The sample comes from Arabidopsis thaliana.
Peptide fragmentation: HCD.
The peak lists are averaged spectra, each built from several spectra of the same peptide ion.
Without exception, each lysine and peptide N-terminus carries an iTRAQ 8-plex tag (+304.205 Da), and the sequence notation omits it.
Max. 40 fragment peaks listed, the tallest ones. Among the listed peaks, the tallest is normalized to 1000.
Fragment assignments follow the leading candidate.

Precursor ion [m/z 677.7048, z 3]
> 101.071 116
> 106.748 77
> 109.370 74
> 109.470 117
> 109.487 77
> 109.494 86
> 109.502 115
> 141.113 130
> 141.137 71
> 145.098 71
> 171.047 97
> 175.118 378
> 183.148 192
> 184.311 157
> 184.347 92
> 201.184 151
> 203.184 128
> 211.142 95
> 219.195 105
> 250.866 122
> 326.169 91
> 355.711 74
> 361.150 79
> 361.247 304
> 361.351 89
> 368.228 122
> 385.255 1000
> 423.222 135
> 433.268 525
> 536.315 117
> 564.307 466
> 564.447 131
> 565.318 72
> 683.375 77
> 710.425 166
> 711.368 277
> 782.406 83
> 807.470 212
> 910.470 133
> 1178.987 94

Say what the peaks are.
175.118 (y1) | 385.255 (y3) | 710.425 (y6) | 355.711 (y6 2+) | 807.470 (y7) | 433.268 (b1) | 564.307 (b2) | 711.368 (b3) | 782.406 (b4) | 910.470 (b5) | 368.228 (y3-NH3) | 536.315 (a2) | 683.375 (a3) | 183.148 (int. PI-CO) | 211.142 (int. PI) | 326.169 (int. PID) | 423.222 (int. PPID) | 101.071 (immonium Q) | 565.318 (b2 iso1)

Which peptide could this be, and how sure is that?
QMFAQVTNPPIDPIR
Confidence: secure

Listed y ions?
y1, y3, y6 and y7.

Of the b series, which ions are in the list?
b1, b2, b3, b4 and b5.

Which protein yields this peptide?
Glutamate synthase 1 [NADH], chloroplastic (GLT1, Q9LV03), residues 644 to 658.

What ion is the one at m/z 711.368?
The identity of the m/z 711.368 peak is b3: the first 3 residues (QMF), charge 1+.